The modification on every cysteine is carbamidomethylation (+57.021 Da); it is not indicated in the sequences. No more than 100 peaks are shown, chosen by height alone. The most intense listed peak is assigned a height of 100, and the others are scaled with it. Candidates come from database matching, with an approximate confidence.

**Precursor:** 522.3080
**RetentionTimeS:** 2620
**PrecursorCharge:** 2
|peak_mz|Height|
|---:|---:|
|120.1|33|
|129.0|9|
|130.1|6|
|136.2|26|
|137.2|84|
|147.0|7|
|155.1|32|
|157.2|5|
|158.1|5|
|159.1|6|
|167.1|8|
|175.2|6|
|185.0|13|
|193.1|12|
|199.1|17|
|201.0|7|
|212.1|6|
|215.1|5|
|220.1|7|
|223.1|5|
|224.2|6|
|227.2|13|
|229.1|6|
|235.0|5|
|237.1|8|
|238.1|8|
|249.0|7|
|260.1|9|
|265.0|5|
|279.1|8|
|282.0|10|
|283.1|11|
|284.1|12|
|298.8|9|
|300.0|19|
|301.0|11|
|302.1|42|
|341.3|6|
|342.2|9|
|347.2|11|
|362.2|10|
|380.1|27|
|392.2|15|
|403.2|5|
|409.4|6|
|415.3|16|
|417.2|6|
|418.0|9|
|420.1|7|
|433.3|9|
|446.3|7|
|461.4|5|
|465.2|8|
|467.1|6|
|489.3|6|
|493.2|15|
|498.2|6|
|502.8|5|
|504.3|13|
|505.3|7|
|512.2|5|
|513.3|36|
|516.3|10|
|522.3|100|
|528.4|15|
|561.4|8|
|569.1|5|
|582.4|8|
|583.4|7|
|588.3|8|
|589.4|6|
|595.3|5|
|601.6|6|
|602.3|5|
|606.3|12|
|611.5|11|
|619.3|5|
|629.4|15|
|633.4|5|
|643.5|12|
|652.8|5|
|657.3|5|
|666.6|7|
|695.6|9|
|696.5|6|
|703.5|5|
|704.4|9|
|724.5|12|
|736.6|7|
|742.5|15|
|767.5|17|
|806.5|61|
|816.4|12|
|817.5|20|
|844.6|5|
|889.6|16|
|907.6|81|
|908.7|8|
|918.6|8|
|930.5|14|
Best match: K[+8.0142]TYDLLFK[+8.0142] [99%]
Modifications: a heavy SILAC label on K1 and a heavy SILAC label on K8
Formula: C38[13C]12H78N6[15N]4O13
Monoisotopic mass: 1042.6034 Da
Precursor error: -1.9 ppm
Matched intensity: 41%
Bonds covered: 7 of 7
From protein: Ras-related protein Rab-10 (RAB10, P61026)
Taxon: Homo sapiens
Observed mass: 1042.601 Da
Stretches of unproven order: none
Ions assigned:
F immonium	120.1
Y immonium	136.2
y1-H2O	137.2
y1	155.1
b2-H2O	220.1
b2	238.1
y2	302.1
y3	415.3
b4-H2O	498.2
p-H2O^2+	513.3
b4	516.3
y4	528.4
b5	629.4
y5	643.5
b6-H2O	724.5
b6	742.5
y6	806.5
b7	889.6
y7	907.6
y7 isotope	908.7

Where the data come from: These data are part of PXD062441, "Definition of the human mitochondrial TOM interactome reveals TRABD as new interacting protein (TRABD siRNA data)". Derived from Homo sapiens. Conditions of this sample: strain: HEK293 Flp-In T-REx; material: whole cell lysate; medium: SILAC DMEM high glucose with 10% dialyzed FBS; time: 72 h after siRNA transfection; silac mix: TRABD siRNA versus non-targeting siRNA. Proteins were subjected to digestion with trypsin. Tandem mass spectra were obtained on Orbitrap Ascend by means of HCD fragmentation. MS2 resolution: low (0.5 m/z tolerance).